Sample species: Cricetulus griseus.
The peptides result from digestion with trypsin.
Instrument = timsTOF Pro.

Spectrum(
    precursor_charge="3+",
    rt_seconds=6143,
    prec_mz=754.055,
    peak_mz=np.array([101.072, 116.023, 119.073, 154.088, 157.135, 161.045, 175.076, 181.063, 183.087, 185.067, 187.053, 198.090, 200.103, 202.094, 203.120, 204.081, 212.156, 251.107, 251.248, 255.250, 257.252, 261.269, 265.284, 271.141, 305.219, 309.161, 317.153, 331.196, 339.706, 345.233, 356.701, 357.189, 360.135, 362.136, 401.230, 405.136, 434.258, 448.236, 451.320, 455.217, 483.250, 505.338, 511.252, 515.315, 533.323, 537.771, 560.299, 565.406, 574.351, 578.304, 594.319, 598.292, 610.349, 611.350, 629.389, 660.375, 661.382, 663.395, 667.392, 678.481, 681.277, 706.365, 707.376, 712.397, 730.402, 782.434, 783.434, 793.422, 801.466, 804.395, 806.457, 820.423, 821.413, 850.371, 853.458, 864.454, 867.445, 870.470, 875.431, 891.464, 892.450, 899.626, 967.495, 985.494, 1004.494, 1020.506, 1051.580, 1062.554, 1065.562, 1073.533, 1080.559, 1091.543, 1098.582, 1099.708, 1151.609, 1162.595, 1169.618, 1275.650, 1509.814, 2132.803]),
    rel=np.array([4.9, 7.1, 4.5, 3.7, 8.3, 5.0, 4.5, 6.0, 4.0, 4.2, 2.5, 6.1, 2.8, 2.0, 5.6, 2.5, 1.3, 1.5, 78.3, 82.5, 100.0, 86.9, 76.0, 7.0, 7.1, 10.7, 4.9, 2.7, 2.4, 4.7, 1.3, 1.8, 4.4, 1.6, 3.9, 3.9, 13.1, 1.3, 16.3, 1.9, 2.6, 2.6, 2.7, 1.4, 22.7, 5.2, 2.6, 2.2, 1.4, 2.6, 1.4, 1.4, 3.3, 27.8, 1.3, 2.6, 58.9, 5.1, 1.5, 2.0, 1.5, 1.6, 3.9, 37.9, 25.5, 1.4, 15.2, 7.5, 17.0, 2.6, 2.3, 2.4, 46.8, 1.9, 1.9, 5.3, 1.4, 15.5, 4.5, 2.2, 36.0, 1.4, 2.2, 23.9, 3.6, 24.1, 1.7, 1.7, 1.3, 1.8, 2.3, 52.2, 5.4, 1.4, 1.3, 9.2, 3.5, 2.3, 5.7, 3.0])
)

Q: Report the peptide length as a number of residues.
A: 15 residues in total.

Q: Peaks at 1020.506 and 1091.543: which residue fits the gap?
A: Gap of 71.037 observed, consistent with residue mass 71.037 for alanine (A).

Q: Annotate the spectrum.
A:
101.072,immonium Q
271.141,internal-AQA
356.701,y3^2+
360.135,internal-QC(+57.02)A
434.258,b1
451.320,y1
505.338,a2
515.315,b2-H2O
533.323,b2
594.319,y2-NH3
611.350,y2
661.382,b3
712.397,y3
783.434,y4
793.422,a4
804.395,b4-NH3
821.413,b4
864.454,a5
870.470,y5
875.431,b5-NH3
892.450,b5
967.495,y6-H2O
985.494,y6
1020.506,b6
1073.533,b7-H2O
1080.559,y7-H2O
1091.543,b7
1098.582,y7
1151.609,y8-H2O
1162.595,b8
1169.618,y8
1275.650,b9

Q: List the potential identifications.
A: (+304.21)-EVQC(+57.02)AQAAIDSATC(+57.02)K(+304.21) (almost certain)

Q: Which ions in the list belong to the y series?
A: y1, y2, y3, y4, y5, y6, y7 and y8.

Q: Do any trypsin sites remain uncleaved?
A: No, none.